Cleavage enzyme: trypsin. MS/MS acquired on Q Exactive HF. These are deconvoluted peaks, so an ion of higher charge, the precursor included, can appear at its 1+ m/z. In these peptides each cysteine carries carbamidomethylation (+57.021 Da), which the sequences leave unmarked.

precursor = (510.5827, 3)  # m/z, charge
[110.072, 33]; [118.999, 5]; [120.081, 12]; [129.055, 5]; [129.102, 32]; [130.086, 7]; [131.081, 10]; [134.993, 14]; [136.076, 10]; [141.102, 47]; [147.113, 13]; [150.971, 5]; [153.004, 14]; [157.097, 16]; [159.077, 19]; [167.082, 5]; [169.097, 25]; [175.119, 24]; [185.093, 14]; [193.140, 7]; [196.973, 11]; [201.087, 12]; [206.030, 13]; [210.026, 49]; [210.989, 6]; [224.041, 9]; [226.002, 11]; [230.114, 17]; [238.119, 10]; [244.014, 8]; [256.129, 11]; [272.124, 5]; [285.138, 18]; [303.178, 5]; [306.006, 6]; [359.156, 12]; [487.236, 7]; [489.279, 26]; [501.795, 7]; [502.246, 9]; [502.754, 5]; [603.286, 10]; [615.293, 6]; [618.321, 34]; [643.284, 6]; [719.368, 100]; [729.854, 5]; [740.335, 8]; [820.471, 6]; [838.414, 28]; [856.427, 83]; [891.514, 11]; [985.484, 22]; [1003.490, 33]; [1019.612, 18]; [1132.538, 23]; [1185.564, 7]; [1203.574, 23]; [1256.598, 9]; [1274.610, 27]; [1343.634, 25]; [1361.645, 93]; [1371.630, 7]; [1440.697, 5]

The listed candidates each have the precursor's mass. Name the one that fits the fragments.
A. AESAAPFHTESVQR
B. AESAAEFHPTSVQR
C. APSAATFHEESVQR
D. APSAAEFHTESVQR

It is D, APSAAEFHTESVQR. How many b and y ions does each candidate match? 11 for A, 6 for B, 11 for C and 15 for D.

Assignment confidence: 99%
Peak labels:
ion	m/z
y6	719.368
y12	1361.645
y7	856.427
a2	141.102
y5	618.321
y8	1003.490
imm(H)	110.072
y7-H2O	838.414
y11	1274.610
y4	489.279
b2	169.097
y12-H2O	1343.634
y1	175.119
y10	1203.574
y9	1132.538
y8-H2O	985.484
int. SA	159.077
int. SAA	230.114
int. PS-CO	157.097
int. PS	185.093
int. SAAE	359.156
int. AE	201.087
imm(F)	120.081
b3	256.129
b3-H2O	238.119
int. SA-CO	131.081
y8++	502.246
y11-H2O	1256.598
y10-H2O	1185.564
y13-H2O	1440.697
int. PS-H2O	167.082
int. AAE	272.124
y2	303.178
y13++	729.854